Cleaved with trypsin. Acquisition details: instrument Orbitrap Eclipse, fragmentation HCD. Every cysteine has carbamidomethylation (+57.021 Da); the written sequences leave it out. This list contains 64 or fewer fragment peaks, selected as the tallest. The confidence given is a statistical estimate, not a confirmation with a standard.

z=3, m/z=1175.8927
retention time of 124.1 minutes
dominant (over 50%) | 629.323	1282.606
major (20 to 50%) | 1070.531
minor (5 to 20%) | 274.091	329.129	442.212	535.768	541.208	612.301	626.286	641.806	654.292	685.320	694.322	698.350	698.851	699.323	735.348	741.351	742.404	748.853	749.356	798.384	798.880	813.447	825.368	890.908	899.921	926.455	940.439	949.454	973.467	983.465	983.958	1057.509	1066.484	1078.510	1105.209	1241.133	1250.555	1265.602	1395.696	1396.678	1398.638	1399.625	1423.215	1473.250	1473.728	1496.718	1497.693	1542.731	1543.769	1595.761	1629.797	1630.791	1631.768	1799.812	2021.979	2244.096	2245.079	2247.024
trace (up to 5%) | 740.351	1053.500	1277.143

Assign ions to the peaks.
  629.323 y5
  742.404 y6
  813.447 y7
  973.467 y8
  1070.531 y9
  535.768 y9++
  1282.606 y11
  641.806 y11++
  1395.696 y12
  698.350 y12++
  1629.797 y14
  694.322 b6
  825.368 b7
  1078.510 b10
  1250.555 b12
  699.323 b13++
  748.853 b14++
  1595.761 b15
  798.384 b15++
  2244.096 b21
  1497.693 b28++
  612.301 y5-NH3
  1053.500 y9-NH3
  1265.602 y11-NH3
  890.908 b17-NH3++
  940.439 b18-NH3++
  983.465 b19-H2O++
  983.958 b19-NH3++
  329.129 internal-PCA
  442.212 internal-PCAL
  541.208 internal-PDPCA
  654.292 internal-PDPCAL
  698.851 y12++ isotope
  749.356 b14++ isotope
  798.880 b15++ isotope
  1630.791 y14 isotope

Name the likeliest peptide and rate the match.
1. NNSQIHMPGVGDFVVSDVSFLPDPCALPEQQK (0.99)

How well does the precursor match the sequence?
Taking 1175.8974 as the calculated m/z, the error equals -4.0 ppm.

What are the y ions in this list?
y5, y6, y7, y8, y9, y11, y12 and y14.